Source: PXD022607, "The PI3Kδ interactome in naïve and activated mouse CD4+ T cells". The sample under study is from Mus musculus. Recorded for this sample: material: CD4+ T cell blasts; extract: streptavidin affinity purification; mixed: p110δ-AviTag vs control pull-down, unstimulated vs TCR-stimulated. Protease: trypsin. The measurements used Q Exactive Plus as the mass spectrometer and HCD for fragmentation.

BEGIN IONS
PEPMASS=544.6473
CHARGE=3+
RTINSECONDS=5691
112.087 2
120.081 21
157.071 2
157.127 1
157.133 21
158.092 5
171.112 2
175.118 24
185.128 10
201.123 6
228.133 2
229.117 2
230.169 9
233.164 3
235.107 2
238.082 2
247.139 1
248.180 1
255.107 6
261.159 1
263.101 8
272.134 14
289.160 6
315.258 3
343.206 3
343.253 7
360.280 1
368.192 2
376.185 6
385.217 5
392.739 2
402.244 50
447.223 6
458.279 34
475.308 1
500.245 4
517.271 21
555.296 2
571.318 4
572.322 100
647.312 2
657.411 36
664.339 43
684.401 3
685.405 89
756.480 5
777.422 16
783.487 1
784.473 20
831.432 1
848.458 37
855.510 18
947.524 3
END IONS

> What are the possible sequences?
(tmt)-LDNLVAIFDINR, 0.99

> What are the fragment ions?
immonium R-NH3 (112.09) | immonium F (120.08) | int(AI-CO) (157.13) | y1-NH3 (158.09) | int(VA) (171.11) | y1 (175.12) | int(AI) (185.13) | int(DI-CO) (201.12) | int(NL) (228.13) | int(DI) (229.12) | whole tag (230.17) | int(IF-CO) (233.16) | int(FD-CO) (235.11) | int(IF) (261.16) | int(FD) (263.10) | y2-NH3 (272.13) | y2 (289.16) | a1 (315.26) | b1 (343.25) | int(IFD) (376.19) | y3-NH3 (385.22) | y3 (402.24) | int(AIFD) (447.22) | b2 (458.28) | y4-NH3 (500.25) | y4 (517.27) | b3-NH3 (555.30) | b3 (572.32) | y5-NH3 (647.31) | a4 (657.41) | y5 (664.34) | b4 (685.41) | a5 (756.48) | y6 (777.42) | b5 (784.47) | y7-NH3 (831.43) | y7 (848.46) | b6 (855.51) | y8 (947.52)

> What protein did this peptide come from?
Transketolase (Tkt, P40142), residues 175 to 186; it is shared, with other genes numbering 1.

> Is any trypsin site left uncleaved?
None.

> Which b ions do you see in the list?
b1, b2, b3, b4, b5 and b6.